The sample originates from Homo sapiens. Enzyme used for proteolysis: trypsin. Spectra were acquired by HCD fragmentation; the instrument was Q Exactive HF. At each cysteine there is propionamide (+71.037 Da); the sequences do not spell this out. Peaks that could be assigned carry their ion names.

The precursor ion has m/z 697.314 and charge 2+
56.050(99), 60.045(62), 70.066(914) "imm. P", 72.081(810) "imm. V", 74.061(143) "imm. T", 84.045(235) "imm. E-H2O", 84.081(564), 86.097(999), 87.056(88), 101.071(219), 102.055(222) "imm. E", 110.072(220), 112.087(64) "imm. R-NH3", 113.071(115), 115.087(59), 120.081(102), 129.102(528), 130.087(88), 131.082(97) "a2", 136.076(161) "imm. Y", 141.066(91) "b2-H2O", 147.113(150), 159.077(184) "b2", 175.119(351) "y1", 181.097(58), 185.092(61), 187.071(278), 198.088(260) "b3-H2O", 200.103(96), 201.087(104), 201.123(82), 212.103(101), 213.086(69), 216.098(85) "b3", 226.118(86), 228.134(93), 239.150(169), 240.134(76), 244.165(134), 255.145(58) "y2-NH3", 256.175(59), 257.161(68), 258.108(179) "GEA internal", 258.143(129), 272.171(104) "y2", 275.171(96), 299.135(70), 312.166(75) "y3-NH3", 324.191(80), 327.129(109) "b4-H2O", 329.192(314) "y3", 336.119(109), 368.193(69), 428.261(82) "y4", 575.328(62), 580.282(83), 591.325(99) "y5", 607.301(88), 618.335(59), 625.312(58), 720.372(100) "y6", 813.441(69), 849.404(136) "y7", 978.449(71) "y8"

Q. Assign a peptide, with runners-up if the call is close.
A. GTGEAEEEYVGPR
Est. probability: 99%